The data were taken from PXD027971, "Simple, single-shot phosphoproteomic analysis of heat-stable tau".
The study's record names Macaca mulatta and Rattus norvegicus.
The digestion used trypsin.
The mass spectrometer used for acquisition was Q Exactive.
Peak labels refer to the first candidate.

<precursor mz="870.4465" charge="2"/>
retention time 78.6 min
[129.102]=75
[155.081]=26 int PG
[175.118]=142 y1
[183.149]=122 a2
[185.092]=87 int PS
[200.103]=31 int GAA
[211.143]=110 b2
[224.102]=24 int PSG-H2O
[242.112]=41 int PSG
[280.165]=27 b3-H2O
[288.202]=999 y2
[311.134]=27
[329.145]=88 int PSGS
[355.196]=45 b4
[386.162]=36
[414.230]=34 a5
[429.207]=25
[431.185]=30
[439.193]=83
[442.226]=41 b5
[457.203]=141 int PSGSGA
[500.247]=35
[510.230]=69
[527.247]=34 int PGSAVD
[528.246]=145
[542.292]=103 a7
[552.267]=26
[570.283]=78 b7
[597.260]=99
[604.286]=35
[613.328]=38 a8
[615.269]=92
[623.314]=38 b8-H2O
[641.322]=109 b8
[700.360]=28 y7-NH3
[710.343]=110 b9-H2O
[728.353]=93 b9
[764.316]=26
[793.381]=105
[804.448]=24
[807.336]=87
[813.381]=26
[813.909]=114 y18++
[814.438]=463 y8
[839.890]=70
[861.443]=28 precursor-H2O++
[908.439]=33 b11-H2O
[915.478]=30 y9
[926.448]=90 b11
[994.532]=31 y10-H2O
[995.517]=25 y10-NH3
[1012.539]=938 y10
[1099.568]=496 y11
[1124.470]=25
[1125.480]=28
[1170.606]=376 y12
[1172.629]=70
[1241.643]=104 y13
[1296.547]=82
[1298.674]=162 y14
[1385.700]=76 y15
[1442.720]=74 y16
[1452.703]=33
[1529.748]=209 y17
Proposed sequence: LPSGSGAASPTPGSAVDIR
Probability: 0.99
Calculated mass: 1738.8850 Da
Precursor mass error: -3.8 ppm
Explained intensity: 81%
Cleavages seen: 13 of 18
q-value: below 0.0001
Protein match: AHNAK nucleoprotein (AHNAK, A0A5F7ZZ82)
Residues: 296-314
Species: Macaca mulatta
Stretches of unproven order: P12-D17